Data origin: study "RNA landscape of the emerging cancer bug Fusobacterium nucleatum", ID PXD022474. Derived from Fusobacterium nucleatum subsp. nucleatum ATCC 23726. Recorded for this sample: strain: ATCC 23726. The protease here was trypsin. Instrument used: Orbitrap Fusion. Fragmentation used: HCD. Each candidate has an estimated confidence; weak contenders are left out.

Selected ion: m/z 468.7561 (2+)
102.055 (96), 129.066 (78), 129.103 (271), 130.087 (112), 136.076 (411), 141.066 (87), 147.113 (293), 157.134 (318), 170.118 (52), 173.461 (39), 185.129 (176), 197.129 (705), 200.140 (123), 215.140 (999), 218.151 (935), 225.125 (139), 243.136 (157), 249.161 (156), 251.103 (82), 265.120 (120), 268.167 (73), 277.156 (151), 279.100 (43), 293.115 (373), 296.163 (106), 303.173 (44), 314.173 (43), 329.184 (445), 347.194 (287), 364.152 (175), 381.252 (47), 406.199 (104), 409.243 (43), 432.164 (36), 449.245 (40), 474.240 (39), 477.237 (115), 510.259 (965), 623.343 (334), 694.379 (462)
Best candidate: ELALYEAK
Posterior probability: 99%
Not ruled out: none
PTMs: none; Elemental formula: C43H69N9O14; Theoretical neutral mass: 935.4964 Da; Precursor error: +1.3 ppm; Explained intensity: 86%; Bond coverage: 6 of 7; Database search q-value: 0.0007; From protein: Biotin synthase (bioB, Q8REU0); Location: 127-134; Residues whose order the peaks leave open: E1-L2
Fragment annotation: a2 = 215.140 | y4 = 510.259 | y2 = 218.151 | y6 = 694.379 | y3-H2O = 329.184 | Imm-Y = 136.076 | YE internal = 293.115 | y5 = 623.343 | LA-CO internal = 157.134 | y1 = 147.113 | y3 = 347.194 | y1-H2O = 129.103 | LA internal = 185.129 | YEA internal = 364.152 | b2 = 243.136 | LY-CO internal = 249.161 | LY internal = 277.156 | b2-H2O = 225.125 | y2-H2O = 200.140 | YE-CO internal = 265.120 | ALYE internal = 477.237 | y1-NH3 = 130.087 | b3-H2O = 296.163 | LYE internal = 406.199 | a1 = 102.055 | y5-H2O++ = 303.173 | b4-H2O = 409.243 | b3 = 314.173